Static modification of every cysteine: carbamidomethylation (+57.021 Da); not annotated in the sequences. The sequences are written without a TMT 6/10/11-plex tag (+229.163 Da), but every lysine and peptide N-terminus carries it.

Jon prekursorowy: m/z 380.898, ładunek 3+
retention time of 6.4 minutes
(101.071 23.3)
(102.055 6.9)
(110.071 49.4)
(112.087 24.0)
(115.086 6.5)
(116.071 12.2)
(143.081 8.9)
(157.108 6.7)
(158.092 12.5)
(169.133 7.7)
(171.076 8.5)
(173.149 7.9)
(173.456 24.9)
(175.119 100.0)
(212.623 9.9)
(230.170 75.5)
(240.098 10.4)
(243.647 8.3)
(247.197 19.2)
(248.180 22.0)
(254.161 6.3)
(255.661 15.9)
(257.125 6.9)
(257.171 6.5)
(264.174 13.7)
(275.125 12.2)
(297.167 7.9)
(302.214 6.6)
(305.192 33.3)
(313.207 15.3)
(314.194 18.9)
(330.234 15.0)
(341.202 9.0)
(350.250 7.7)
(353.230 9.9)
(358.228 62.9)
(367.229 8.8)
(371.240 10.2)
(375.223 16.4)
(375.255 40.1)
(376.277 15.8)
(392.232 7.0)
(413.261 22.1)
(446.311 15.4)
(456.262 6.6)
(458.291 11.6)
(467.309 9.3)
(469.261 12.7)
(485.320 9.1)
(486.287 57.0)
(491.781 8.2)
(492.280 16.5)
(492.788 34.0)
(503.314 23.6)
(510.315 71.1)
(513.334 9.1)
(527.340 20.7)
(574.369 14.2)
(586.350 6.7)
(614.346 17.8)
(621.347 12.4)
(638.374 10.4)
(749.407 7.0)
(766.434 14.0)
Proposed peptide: QQQPVRR (95%)
Modifications: only the fixed ones | Elemental formula: C45[13C]4H86N17[15N]O13 | Intensity explained: 56% | Bonds covered: 4 of 6 | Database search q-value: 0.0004 | Observed mass: 1139.672 Da | Order taken from the database: P4-R6
Matched peaks:
(101.071 23.3) Imm-Q
(102.055 6.9) ?
(110.071 49.4) ?
(112.087 24.0) Imm-R-NH3
(115.086 6.5) ?
(116.071 12.2) ?
(143.081 8.9) ?
(157.108 6.7) y1-H2O
(158.092 12.5) y1-NH3
(169.133 7.7) ?
(171.076 8.5) ?
(173.149 7.9) ?
(173.456 24.9) ?
(175.119 100.0) y1
(212.623 9.9) ?
(230.170 75.5) intact tag
(240.098 10.4) ?
(243.647 8.3) ?
(247.197 19.2) ?
(248.180 22.0) ?
(254.161 6.3) ?
(255.661 15.9) y4-NH3²⁺
(257.125 6.9) int. QQ
(257.171 6.5) ?
(264.174 13.7) y4²⁺
(275.125 12.2) ?
(297.167 7.9) ?
(302.214 6.6) ?
(305.192 33.3) ?
(313.207 15.3) y2-H2O
(314.194 18.9) y2-NH3
(330.234 15.0) a1
(341.202 9.0) ?
(350.250 7.7) ?
(353.230 9.9) int. PVR
(358.228 62.9) b1
(367.229 8.8) ?
(371.240 10.2) ?
(375.223 16.4) precursor-NH3³⁺
(375.255 40.1) ?
(376.277 15.8) ?
(392.232 7.0) y6²⁺
(413.261 22.1) y3-NH3
(446.311 15.4) ?
(456.262 6.6) ?
(458.291 11.6) a2
(467.309 9.3) ?
(469.261 12.7) b2-NH3
(485.320 9.1) ?
(486.287 57.0) b2
(491.781 8.2) ?
(492.280 16.5) ?
(492.788 34.0) ?
(503.314 23.6) ?
(510.315 71.1) y4-NH3
(513.334 9.1) ?
(527.340 20.7) y4
(574.369 14.2) ?
(586.350 6.7) a3
(614.346 17.8) b3
(621.347 12.4) ?
(638.374 10.4) y5-NH3
(749.407 7.0) ?
(766.434 14.0) y6-NH3

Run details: The specimen is from Homo sapiens. Sample details: material: sperm from semen; clinical group: normal. Digestion protease: trypsin. The measurements used Orbitrap Fusion as the mass spectrometer and HCD for fragmentation.